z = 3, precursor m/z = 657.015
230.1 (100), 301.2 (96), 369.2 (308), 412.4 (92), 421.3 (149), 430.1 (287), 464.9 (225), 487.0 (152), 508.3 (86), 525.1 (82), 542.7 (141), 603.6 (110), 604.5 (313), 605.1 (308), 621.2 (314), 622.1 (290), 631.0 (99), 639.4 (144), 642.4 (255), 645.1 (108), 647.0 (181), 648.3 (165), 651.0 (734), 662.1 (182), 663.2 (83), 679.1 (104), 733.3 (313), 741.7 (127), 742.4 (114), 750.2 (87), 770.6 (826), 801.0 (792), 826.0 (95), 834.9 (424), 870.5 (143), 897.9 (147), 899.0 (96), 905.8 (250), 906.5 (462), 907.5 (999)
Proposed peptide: (tmt)-AEGPSSTSSSVAGPRPPR (prob. 99%)
Mods: a TMT 6/10/11-plex tag on the N-terminus
Elemental formula: C79[13C]4H138N25[15N]O29
Monoisotopic mass: 1968.0228 Da
Backbone bonds with an ion: 8 of 17
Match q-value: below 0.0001
Residues whose order the peaks leave open: P4-V11, G13-P14
Peaks accounted for:
369.2 y3
525.1 y4
679.1 y6
750.2 y7
741.7 y15(2+)
770.6 y16(2+)
834.9 y17(2+)
301.2 b1
430.1 b2
487.0 b3
801.0 b15(2+)
897.9 b17(2+)
651.0 parent-H2O(3+)

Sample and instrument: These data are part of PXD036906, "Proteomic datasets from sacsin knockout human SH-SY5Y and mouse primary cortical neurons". The sample analysed here came from Mus musculus. The digesting enzyme was trypsin. Precursor fragmentation: CID. MS2 resolution: low (0.5 m/z tolerance).